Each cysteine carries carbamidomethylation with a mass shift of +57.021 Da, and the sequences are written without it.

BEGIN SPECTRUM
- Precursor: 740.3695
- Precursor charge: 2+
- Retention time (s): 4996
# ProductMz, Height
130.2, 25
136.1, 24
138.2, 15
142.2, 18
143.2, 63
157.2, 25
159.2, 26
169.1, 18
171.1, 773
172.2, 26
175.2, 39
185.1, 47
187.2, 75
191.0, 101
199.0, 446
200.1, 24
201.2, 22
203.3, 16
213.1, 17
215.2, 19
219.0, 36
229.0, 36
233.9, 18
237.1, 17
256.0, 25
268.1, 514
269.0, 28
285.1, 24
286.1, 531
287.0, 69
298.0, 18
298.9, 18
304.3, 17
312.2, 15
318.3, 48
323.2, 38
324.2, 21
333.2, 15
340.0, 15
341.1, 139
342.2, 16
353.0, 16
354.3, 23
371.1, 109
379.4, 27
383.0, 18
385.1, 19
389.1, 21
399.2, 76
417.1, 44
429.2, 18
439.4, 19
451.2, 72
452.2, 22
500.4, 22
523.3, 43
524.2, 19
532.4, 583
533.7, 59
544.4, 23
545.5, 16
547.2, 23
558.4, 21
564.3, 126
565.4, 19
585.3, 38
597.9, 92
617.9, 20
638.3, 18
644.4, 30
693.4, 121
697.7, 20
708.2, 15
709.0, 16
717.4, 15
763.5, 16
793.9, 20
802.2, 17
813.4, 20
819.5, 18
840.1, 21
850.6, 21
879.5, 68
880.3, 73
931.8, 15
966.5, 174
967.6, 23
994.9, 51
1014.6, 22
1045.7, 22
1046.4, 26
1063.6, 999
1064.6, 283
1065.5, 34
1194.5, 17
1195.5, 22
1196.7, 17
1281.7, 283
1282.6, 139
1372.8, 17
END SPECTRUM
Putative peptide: VVSMPSWELFER
Confidence: 99%
Could also be: none in contention
Mods: none
Calculated mass: 1478.7228 Da
Mass error: +1.1 ppm
Cleavages seen: 9 of 11
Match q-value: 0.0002
Measured neutral mass: 1478.724 Da
Order not fixed by the main ion series: F10-E11
Peak assignments: 157.2 -> y1-H2O | 159.2 -> immonium W | 171.1 -> a2 | 175.2 -> y1 | 199.0 -> b2 | 268.1 -> b3-H2O | 286.1 -> b3 | 389.1 -> a4 | 399.2 -> b4-H2O | 417.1 -> b4 | 451.2 -> y3 | 452.2 -> y3 M+1 | 532.4 -> y8++ | 564.3 -> y4 | 565.4 -> y4 M+1 | 597.9 -> y9++ | 693.4 -> y5 | 879.5 -> y6 | 966.5 -> y7 | 967.6 -> y7 M+1 | 1046.4 -> y8-NH3 | 1063.6 -> y8 | 1064.6 -> y8 M+1 | 1281.7 -> y10 | 1282.6 -> y10 M+1

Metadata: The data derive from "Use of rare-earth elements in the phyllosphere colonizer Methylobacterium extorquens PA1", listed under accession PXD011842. Sample from Methylorubrum extorquens PA1. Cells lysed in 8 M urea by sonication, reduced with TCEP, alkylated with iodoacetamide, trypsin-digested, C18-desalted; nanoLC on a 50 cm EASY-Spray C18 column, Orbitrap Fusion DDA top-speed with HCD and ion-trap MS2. Sample conditions: strain: PA1; material: bacterial cells. Digestion: trypsin. Instrument: Orbitrap Fusion, HCD. The fragment scans are low resolution (about ±0.5 m/z).